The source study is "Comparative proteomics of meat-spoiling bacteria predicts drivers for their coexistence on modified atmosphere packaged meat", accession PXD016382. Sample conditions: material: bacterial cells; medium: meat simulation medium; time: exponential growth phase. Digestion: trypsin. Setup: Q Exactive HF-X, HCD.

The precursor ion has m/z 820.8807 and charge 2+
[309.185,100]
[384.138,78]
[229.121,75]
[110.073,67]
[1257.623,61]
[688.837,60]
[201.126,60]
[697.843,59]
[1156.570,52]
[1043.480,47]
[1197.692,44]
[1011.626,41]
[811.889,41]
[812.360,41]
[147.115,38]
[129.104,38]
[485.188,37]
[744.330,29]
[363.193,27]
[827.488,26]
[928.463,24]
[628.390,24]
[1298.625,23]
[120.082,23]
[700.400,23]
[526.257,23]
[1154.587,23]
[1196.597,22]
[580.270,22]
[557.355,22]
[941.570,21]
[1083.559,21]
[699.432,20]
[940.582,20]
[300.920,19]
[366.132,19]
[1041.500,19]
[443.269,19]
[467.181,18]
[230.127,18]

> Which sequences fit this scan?
DMHTIDAISMYSEK - 99%

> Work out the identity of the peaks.
147.115 (y1 +K) | 363.193 (y3 +SE) | 526.257 (y4 +Y) | 744.330 (y6 +SM) | 928.463 (y8 +AI) | 1043.480 (y9 +D) | 1156.570 (y10 +I) | 1257.623 (y11 +T) | 697.843 (y12++ +H) | 384.138 (b3 +DMH) | 485.188 (b4 +T) | 129.104 (y1-H2O) | 688.837 (y12-H2O++) | 366.132 (b3-H2O) | 467.181 (b4-H2O) | 812.360 (p-NH3++) | 201.126 (internal-IS) | 229.121 (internal-ID) | 110.073 (H immonium)

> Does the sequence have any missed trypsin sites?
Missed cleavages: none.

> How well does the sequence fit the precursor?
The computed m/z is 820.8684; the error is therefore +15.0 ppm.